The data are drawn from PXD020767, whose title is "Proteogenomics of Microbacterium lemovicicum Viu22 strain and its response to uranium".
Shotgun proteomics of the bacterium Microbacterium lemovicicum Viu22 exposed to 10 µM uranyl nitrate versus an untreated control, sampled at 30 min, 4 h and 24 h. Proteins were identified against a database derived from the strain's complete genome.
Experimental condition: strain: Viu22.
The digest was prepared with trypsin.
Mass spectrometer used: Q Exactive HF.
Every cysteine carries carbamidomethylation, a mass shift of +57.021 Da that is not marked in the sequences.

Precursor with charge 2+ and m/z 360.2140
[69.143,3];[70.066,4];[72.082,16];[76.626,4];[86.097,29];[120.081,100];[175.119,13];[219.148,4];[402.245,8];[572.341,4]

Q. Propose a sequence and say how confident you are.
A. FGLGAVR 95%

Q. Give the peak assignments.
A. 72.082: imm. V; 86.097: imm. L/I; 120.081: imm. F; 175.119: y1; 402.245: y4; 572.341: y6

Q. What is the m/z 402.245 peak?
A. It is y4 at m/z 402.245: the last 4 residues (GAVR), charge 1+.

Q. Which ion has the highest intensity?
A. Identity of m/z 120.081: imm. F - the immonium ion of phenylalanine.